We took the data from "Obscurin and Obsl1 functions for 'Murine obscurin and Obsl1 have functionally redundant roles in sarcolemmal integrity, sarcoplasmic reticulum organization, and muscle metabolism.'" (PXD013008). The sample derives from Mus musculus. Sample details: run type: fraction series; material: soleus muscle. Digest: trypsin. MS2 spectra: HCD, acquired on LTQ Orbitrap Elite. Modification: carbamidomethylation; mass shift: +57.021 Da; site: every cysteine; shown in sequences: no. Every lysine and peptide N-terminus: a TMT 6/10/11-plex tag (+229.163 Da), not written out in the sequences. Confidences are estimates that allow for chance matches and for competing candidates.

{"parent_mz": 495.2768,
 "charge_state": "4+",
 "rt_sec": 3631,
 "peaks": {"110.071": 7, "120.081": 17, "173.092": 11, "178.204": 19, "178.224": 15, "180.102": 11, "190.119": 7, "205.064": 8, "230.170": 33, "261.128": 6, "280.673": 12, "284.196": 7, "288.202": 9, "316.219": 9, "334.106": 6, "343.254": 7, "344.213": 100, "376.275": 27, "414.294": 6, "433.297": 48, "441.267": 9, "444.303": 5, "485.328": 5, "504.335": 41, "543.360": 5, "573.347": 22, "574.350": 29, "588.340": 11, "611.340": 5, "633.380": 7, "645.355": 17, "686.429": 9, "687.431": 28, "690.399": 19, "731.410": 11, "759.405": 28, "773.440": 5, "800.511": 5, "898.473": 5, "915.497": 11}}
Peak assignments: 344.213 = b1; 433.297 = y2; 504.335 = y3; 230.170 = tag ion; 759.405 = b5; 376.275 = y1; 690.399 = y5; 645.355 = b4; 120.081 = immonium F; 731.410 = a5; 915.497 = b7; 588.340 = b3; 441.267 = b2; 316.219 = a1; 205.064 = internal M[+15.9949]G; 284.196 = internal GLL; 633.380 = y4; 261.128 = internal LM[+15.9949]; 334.106 = internal M[+15.9949]GE; 898.473 = b7-NH3; 773.440 = y6-CH4SO
Call: NPFGNVGLLM[+15.9949]GEAGK
Assignment confidence: confident
Not ruled out: none close
Modifications: oxidation on M10
Elemental formula: C82[13C]8H146N20[15N]2O25S
Calculated mass: 1977.0759 Da
Explained intensity: 66%
Protein match: Very long-chain specific acyl-CoA dehydrogenase, mitochondrial (Acadvl, P50544)
Position in protein: 494-508
Protein's organism: Mus musculus
Measured neutral mass: 1977.078 Da